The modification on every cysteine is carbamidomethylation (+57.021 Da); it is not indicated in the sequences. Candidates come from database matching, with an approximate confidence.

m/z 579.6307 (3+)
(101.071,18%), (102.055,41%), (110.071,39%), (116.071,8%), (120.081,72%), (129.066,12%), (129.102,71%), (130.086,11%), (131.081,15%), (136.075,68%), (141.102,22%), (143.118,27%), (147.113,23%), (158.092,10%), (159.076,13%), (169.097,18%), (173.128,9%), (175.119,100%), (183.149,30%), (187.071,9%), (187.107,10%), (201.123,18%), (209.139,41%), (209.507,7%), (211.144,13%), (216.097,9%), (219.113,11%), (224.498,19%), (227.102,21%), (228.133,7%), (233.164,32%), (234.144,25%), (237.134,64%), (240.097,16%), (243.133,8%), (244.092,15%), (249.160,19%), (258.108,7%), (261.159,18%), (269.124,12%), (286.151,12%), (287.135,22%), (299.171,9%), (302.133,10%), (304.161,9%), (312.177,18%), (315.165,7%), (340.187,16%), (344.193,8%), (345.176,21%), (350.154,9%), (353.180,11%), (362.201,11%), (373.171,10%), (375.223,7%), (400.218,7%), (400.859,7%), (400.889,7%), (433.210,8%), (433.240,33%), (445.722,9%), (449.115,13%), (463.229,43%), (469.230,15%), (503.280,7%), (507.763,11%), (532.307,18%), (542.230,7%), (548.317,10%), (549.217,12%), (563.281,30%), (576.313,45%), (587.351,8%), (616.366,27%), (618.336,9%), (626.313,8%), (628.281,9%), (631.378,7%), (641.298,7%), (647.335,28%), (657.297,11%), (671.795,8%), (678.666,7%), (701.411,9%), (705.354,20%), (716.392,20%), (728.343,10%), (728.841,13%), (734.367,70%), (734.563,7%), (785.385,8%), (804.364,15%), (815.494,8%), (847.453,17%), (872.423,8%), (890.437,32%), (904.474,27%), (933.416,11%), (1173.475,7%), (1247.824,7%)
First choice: HVPEIEQGLSDVAQSK (0.99)
Modified residues: none | Formula: C74H121N21O27 | Calculated mass: 1735.8741 Da | Bonds covered: 13 of 15 | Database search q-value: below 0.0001 | Measured neutral mass: 1735.870 Da
Interpreted peaks: 147.11 y1+ | 234.14 y2+ | 362.20 y3+ | 433.24 y4+ | 532.31 y5+ | 647.34 y6+ | 734.37 y7+ | 847.45 y8+ | 904.47 y9+ | 237.13 b2+ | 463.23 b4+ | 576.31 b5+ | 705.35 b6+ | 353.18 b6++ | 890.44 b8+ | 445.72 b8++ | 129.10 y1-H2O+ | 130.09 y1-NH3+ | 344.19 y3-H2O+ | 345.18 y3-NH3+ | 315.17 y6-H2O++ | 507.76 y10-H2O++ | 872.42 b8-H2O+ | 209.14 a2+ | 548.32 a5+ | 269.12 internal AQS-H2O | 287.14 internal AQS | 299.17 internal QGL | 302.13 internal SDV | 340.19 internal PEI | 373.17 internal GLSD | 469.23 internal PEIE | 101.07 Q immonium | 102.06 E immonium | 110.07 H immonium

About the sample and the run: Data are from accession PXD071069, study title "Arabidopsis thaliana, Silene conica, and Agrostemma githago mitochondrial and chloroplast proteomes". Experimental condition: organism: Arabidopsis thaliana; strain: Col-0; material: purified chloroplasts from rosette leaves; time: about 9 weeks after sowing; medium: potting mix, short day (10 h light); extract: PreOmics iST lysis, S-trap tryptic digest. Digested with trypsin. Instrument and fragmentation method: Q Exactive HF, HCD.